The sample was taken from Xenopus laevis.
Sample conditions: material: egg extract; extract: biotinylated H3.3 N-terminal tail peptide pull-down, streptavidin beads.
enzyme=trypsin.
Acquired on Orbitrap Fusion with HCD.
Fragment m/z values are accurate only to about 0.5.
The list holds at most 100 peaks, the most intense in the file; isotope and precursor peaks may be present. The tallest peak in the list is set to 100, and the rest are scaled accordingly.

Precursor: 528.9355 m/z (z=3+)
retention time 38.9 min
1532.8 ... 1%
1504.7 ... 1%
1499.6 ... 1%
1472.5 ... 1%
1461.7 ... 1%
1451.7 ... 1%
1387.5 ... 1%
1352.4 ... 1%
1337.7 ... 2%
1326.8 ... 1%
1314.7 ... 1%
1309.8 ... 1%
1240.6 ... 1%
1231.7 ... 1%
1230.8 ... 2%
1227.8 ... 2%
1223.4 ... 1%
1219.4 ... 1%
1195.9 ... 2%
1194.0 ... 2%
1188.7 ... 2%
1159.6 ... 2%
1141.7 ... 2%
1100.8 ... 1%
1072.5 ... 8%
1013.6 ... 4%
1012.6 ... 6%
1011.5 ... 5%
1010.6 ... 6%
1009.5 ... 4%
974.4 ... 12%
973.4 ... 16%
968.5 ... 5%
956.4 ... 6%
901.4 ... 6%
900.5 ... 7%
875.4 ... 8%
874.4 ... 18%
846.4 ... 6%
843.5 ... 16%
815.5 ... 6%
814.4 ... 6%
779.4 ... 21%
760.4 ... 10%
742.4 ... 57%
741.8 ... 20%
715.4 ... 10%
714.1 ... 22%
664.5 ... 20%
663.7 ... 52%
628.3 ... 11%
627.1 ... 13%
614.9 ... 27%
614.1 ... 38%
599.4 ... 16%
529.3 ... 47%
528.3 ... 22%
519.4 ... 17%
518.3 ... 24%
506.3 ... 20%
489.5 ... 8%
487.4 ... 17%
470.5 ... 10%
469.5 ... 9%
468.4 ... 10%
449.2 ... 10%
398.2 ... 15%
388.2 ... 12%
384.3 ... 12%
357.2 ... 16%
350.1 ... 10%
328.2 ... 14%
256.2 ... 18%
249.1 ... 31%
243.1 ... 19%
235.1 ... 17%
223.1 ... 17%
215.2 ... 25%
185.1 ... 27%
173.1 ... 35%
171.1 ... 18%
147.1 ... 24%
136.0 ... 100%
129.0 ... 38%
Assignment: ELDSVTPEVQPGWK
Confidence in the match: good
Modifications: none | Molecular formula: C71H109N17O24 | Bond coverage: 8 of 13 | Precursor neutral mass: 1583.785 Da | Stretches of unproven order: E1-L2, V5-T6, V9-Q10, P11-W13
Annotated peaks: {"742.4": "b7", "614.1": "y11++", "129.0": "y1-H2O", "215.2": "a2", "147.1": "y1", "714.1": "y6", "243.1": "b2", "223.1": "b4++", "487.4": "y4", "843.5": "y7", "627.1": "b12++ or b6-H2O", "470.5": "y8++"}